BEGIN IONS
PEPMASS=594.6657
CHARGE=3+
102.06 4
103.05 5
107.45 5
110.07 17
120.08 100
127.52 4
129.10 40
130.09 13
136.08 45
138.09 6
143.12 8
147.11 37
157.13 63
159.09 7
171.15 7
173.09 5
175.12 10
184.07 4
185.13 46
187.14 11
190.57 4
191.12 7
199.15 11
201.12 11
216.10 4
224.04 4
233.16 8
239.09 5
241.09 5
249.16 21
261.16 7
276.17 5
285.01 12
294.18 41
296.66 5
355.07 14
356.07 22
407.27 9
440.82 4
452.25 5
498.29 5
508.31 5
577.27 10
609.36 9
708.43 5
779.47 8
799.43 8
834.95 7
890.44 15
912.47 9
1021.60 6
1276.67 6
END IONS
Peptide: IAFTGRN[Deamidated]ELAVTTLFK - 90%
PTMs: deamidation on N7 | Calculated mass: 1780.9723 Da | Matched intensity: 59% | Bond coverage: 11 of 15 | Protein match: Uncharacterized ABC transporter ATP-binding protein YkpA (ykpA, O31716)
Ion assignments: 102.06 [E immonium]; 120.08 [F immonium]; 129.10 [y1-H2O]; 130.09 [y1-NH3]; 147.11 [y1]; 157.13 [a2]; 185.13 [b2]; 201.12 [int. VT]; 276.17 [y2-H2O]; 294.18 [y2]; 407.27 [y3]; 508.31 [y4]; 609.36 [y5]; 708.43 [y6]; 779.47 [y7]; 799.43 [y14++]; 834.95 [y15++]; 890.44 [b8]; 1021.60 [y9]

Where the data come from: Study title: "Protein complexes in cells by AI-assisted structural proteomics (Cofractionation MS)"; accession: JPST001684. This one is from Bacillus subtilis subsp. subtilis str. 168. Protein cleavage by trypsin. What were the spectra measured on? Q Exactive.